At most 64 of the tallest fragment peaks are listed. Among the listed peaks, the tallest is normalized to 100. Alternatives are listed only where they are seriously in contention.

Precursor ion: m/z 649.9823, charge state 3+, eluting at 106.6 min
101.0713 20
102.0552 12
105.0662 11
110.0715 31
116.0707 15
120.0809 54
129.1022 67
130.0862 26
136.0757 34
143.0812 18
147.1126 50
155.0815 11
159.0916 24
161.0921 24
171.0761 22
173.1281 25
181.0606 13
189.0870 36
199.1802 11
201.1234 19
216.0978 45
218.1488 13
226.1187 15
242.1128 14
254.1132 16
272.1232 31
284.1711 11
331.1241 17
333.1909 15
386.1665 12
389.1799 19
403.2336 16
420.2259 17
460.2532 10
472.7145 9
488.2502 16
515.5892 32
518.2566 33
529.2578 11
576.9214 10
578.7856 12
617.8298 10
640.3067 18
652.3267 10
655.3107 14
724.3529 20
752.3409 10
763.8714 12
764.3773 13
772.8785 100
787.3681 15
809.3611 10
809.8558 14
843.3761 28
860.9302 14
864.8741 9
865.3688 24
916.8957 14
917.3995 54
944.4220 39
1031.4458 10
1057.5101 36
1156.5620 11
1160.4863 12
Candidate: STTNPGSFVLTGMHN[Deamidated]GQAK
Confidence: strong
Modifications: deamidation on N15 | Molecular formula: C82H130N24O29S | Theoretical neutral mass: 1946.9156 Da | Precursor mass error: +4.8 ppm | Bond coverage: 13 of 18 | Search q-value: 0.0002
Annotated peaks:
imm(Q)	101.0713
imm(H)	110.0715
imm(F)	120.0809
y1-H2O	129.1022
y1-NH3	130.0862
y1	147.1126
int. PG	155.0815
a2	161.0921
b2-H2O	171.0761
b2	189.0870
y2-NH3	201.1234
int. TN	216.0978
y2	218.1488
int. PGS	242.1128
b3-H2O	272.1232
b4-H2O	386.1665
int. PGSF	389.1799
y4	403.2336
y9++	472.7145
int. PGSFV	488.2502
y5	518.2566
y10++	529.2578
y11++	578.7856
y12++	652.3267
y6	655.3107
y14++	724.3529
y15-H2O++	763.8714
y15-H2O++ isotope	764.3773
y15++	772.8785
y8	843.3761
y9	944.4220
y10	1057.5101
y11	1156.5620

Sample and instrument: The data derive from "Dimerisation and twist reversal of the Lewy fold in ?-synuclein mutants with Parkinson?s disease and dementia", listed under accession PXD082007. The sample analysed here came from Homo sapiens. Experimental condition: material: brain; extract: sarkosyl-insoluble fraction; clinical group: Parkinson's disease; method: label-free LC-MS/MS, Q Exactive Plus. Digestion of the proteins employed trypsin. Fragment ions were generated by HCD.